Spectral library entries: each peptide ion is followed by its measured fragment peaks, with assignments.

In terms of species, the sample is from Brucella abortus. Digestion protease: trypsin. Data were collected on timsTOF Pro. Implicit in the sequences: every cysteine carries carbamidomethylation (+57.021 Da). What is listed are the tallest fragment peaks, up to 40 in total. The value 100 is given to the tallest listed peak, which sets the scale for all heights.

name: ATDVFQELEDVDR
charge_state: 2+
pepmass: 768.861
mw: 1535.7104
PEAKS
288.118   50 b3
336.543   14
359.191   57 a4
373.508   18
387.176   19
387.189   35 b4
387.215   20
390.192   14
416.056   17
417.162   14
440.202   23
449.138   16
457.073   20
490.238   23
492.222   18
494.223   15
495.953   15
504.242   26 y4
505.252   64
534.253   34 b5
534.683   19
555.560   17
558.273   19
567.791   18
633.284   100 y5
645.294   19 b6-17
666.729   15
713.929   16
719.686   17
736.074   20
746.371   67 y6
753.360   14
773.344   19 b7-18
875.402   67 y7
922.496   23
932.526   14
1003.470   51 y8
1004.497   15
1150.536   28 y9
1152.537   27
Match confidence: 99%

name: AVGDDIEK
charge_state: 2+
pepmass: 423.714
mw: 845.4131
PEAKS
228.135   3 b3
258.144   4 y2-18
270.071   3
276.156   30 y2
288.083   31 internal-GDD
309.135   3
326.161   4
341.169   3
342.132   2
357.215   3
369.141   3
373.173   15
387.146   3
389.237   8 y3
399.113   2
400.180   2
403.189   2
405.169   2
417.123   2
472.237   4
473.233   2
483.182   2
489.301   4
501.239   2
502.217   7
504.267   13 y4
509.187   3
510.213   4
512.197   2
530.208   8
538.244   2
618.338   7
619.293   12 y5
629.272   2
676.295   7
676.316   100 y6
699.389   2
733.344   3
733.366   9
775.386   10 y7
Match confidence: 99%

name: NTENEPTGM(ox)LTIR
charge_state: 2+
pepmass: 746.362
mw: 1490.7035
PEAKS
216.093   6
244.090   5 internal-EN
282.111   6
345.138   9 b3
389.254   17 y3
403.163   6 internal-PTGM(ox)
443.741   6 y8-18^2
444.240   9 y8-17^2
446.129   5
453.751   8
458.152   10
459.183   20 b4
484.167   8
502.331   8 y4
526.172   6
542.267   6
553.184   10
560.226   7
567.742   6
571.201   7 b5-17
588.230   38 b5
621.807   5
642.387   6
646.309   7
663.801   6
680.344   5
689.337   6 y12^2
706.389   12 y6
729.349   9
737.352   20 precursor-18^2
760.321   6
809.437   5
840.493   22 y8-64
904.491   17 y8
904.497   100
1033.534   26 y9
1147.575   17 y10
1276.618   6 y11
1418.653   9
1491.799   16
Match confidence: 99%